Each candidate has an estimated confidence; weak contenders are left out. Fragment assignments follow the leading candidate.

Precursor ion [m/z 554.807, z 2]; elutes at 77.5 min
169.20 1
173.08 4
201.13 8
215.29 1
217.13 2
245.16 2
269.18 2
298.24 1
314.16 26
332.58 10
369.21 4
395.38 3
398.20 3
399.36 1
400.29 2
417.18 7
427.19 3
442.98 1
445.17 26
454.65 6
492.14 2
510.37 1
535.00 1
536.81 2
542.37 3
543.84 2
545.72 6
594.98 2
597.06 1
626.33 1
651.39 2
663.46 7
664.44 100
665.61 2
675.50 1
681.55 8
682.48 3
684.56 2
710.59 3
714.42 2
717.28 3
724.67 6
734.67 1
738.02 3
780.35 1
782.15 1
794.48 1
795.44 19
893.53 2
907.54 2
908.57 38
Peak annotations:
mz,ion
173.08,a2
201.13,b2
298.24,y2
314.16,b3
332.58,y6++
395.38,y3
398.20,y7++
427.19,b4-H2O
445.17,b4
510.37,y4
542.37,b5
664.44,y6
665.61,y6 13C
714.42,b7
795.44,y7
907.54,b9-NH3
908.57,y8
Likeliest peptide: TVLMPGDPLR[+10.0083] - 99%
Calculated monoisotopic mass: 1107.5986 Da
Intensity explained: 74%
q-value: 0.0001
Organism: Staphylococcus aureus
Neutral mass: 1107.599 Da

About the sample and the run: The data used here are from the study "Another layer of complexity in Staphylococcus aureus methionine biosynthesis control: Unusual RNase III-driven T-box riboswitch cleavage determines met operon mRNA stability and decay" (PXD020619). Sampled organism(s): Staphylococcus aureus subsp. aureus str. Newman. The proteins were cleaved with trypsin. The method of fragmentation was CID. Fragments were measured at unit resolution, so match them within 0.5 m/z.